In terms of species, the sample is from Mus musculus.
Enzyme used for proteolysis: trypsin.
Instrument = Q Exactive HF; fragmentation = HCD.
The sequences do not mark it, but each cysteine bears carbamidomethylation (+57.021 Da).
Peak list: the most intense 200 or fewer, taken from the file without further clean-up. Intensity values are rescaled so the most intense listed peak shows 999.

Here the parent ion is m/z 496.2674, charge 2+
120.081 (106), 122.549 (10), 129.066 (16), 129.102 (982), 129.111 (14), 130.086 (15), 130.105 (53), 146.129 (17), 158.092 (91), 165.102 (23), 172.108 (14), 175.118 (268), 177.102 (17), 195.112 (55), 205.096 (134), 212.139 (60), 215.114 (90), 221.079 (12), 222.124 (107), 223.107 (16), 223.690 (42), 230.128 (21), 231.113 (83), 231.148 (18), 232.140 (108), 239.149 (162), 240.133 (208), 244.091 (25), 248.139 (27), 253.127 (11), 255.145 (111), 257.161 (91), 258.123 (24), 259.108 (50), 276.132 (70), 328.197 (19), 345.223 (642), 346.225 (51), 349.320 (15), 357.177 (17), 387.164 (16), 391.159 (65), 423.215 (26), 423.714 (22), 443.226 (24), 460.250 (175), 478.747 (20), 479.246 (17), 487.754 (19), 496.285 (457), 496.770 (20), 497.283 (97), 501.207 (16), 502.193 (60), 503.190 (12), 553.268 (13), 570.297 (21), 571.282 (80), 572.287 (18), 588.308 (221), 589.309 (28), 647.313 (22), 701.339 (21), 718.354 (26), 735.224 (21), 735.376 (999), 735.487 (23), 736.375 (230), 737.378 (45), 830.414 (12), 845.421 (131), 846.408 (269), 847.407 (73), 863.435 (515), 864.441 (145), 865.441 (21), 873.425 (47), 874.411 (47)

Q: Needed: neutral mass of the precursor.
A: Using (m/z − 1.00728) × 2, the mass is 990.520 Da.

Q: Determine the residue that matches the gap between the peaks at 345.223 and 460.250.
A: The gap is 115.027, which matches aspartate (D), residue mass 115.027.

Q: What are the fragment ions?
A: {"120.081": "immonium F", "158.092": "y1-NH3", "175.118": "y1", "215.114": "y2-NH3", "232.140": "y2", "239.149": "b2-H2O", "240.133": "b2-NH3", "244.091": "internal-QD", "248.139": "internal-QF-CO", "257.161": "b2", "276.132": "internal-QF", "328.197": "y3-NH3", "345.223": "y3", "346.225": "y3 iso1", "357.177": "internal-QDL", "391.159": "internal-FQD", "423.215": "y7-H2O++", "423.714": "y7-H2O++ iso1", "443.226": "y4-NH3", "460.250": "y4", "487.754": "p-NH3++", "570.297": "y5-H2O", "571.282": "y5-NH3", "572.287": "y5-NH3 iso1", "588.308": "y5", "589.309": "y5 iso1", "647.313": "b5", "718.354": "y6-NH3", "735.376": "y6", "736.375": "y6 iso1", "737.378": "y6 iso2", "845.421": "y7-H2O", "846.408": "y7-NH3", "847.407": "y7-NH3 iso1", "863.435": "y7", "864.441": "y7 iso1", "865.441": "y7 iso2"}

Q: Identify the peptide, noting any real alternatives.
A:
1) KQFQDLGR - 99%

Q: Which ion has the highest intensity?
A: m/z 735.376 is labelled y6, which refers to the last 6 residues (FQDLGR), charge 1+.